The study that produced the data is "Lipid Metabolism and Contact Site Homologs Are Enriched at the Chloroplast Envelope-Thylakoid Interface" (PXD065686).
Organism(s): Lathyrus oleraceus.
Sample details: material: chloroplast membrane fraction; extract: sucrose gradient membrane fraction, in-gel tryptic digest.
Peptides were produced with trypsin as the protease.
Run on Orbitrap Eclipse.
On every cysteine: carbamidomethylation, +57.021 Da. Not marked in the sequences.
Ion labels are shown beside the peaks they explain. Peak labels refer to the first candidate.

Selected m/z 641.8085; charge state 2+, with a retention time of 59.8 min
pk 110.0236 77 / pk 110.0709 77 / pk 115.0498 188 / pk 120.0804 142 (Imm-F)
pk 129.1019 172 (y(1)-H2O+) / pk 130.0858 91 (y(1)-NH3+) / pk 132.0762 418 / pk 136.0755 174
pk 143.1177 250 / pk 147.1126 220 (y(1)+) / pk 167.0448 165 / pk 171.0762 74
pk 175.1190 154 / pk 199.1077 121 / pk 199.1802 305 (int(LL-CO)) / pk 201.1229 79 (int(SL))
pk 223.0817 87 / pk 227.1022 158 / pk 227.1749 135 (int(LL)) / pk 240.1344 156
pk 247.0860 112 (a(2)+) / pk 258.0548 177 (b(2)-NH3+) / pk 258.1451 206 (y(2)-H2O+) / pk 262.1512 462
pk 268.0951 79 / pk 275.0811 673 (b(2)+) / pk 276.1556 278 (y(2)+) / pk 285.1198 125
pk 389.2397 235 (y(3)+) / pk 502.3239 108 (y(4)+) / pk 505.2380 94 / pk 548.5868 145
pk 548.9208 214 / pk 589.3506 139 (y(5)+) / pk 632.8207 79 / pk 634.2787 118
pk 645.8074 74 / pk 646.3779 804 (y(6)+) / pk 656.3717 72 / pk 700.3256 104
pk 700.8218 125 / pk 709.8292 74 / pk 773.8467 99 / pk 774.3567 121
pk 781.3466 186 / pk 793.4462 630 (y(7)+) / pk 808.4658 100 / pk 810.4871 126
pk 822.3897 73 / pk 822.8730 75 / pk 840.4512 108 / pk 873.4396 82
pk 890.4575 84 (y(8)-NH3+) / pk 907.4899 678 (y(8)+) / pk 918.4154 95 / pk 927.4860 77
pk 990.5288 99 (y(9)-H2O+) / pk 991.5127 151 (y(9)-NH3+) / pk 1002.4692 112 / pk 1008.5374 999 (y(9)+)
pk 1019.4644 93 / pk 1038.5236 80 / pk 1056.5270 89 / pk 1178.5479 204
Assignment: NCTNFGSLLEK
Confidence: high
Close rivals: none found
PTMs: only the fixed ones
Formula: C54H87N15O19S
Calculated mass: 1281.6023 Da
Error: +0.1 ppm
Intensity explained: 54%
Bond coverage: 9 of 10
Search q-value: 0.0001
Protein match: Uncharacterized protein (KIW84_045338, A0A9D4XKH6)
Residues: 146-156
Organism: Pisum sativum
Measured neutral mass: 1281.602 Da